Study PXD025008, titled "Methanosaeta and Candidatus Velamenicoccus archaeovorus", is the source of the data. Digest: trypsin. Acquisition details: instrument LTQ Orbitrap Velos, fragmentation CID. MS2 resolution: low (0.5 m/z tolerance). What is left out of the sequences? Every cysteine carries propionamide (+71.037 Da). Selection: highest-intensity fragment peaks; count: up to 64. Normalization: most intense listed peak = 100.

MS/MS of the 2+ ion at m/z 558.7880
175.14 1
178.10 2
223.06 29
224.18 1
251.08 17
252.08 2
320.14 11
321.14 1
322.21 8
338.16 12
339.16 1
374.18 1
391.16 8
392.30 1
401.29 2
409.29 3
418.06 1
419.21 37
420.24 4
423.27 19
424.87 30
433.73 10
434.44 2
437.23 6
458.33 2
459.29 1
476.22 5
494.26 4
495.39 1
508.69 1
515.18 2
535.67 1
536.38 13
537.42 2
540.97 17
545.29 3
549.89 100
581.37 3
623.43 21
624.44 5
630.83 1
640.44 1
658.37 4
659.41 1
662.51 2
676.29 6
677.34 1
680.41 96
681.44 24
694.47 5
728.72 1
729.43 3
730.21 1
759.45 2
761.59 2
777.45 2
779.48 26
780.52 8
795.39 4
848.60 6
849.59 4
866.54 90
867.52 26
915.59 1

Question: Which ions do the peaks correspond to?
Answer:
mz,ion
322.21,y2
423.27,y3
536.38,y4
623.43,y5
680.41,y6
779.48,y7
866.54,y8
433.73,y8^2+
251.08,b2
338.16,b3
437.23,b4
494.26,b5
581.37,b6
694.47,b7
795.39,b8
662.51,y6-H2O
848.60,y8-H2O
424.87,y8-H2O^2+
320.14,b3-H2O
419.21,b4-H2O
476.22,b5-H2O
676.29,b7-H2O
777.45,b8-H2O
223.06,a2
409.29,a4
549.89,precursor-H2O^2+
495.39,b5 13C
537.42,y4 13C
624.44,y5 13C
677.34,b7-H2O 13C
681.44,y6 13C
780.52,y7 13C
849.59,y8-H2O 13C
867.52,y8 13C

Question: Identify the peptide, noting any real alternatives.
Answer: SYSVGSITFR
P(correct): 0.99

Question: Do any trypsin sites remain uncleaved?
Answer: None.

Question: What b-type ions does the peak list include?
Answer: b2, b3, b4, b5, b6, b7 and b8.

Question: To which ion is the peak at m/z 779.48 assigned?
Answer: m/z 779.48 represents y7, namely the last 7 residues (VGSITFR), charge 1+.